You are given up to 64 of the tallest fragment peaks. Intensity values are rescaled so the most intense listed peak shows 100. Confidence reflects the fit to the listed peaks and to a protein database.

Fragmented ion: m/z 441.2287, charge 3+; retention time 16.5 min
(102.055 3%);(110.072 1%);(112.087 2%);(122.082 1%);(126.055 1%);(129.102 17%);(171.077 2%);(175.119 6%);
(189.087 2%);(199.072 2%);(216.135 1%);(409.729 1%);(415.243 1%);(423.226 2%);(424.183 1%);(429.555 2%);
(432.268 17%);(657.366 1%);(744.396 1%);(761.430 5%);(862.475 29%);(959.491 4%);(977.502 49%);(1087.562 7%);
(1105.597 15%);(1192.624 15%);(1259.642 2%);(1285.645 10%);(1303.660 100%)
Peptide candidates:
#1 ESKDTSLETRR (0.99)
Modifications: none
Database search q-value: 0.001
Observed mass: 1320.664 Da
Matched peaks: a(1)+ 102.055, imm. R-NH3 112.087, y(1)+ 175.119, a(2)+ 189.087, b(2)-H2O+ 199.072, internal SK 216.135, y(3)-NH3+ 415.243, y(7)-NH3++ 423.226, y(3)+ 432.268, y(5)-NH3+ 657.366, y(6)-NH3+ 744.396, y(6)+ 761.430, y(7)+ 862.475, y(8)-H2O+ 959.491, y(8)+ 977.502, y(9)+ 1105.597, y(10)+ 1192.624

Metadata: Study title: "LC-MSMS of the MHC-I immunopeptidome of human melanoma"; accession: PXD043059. organism=Homo sapiens. Sample details: extract: MHC class I immunoprecipitated peptides. Sample preparation did not include digestion with a protease. The instrument in this experiment was orbitrap.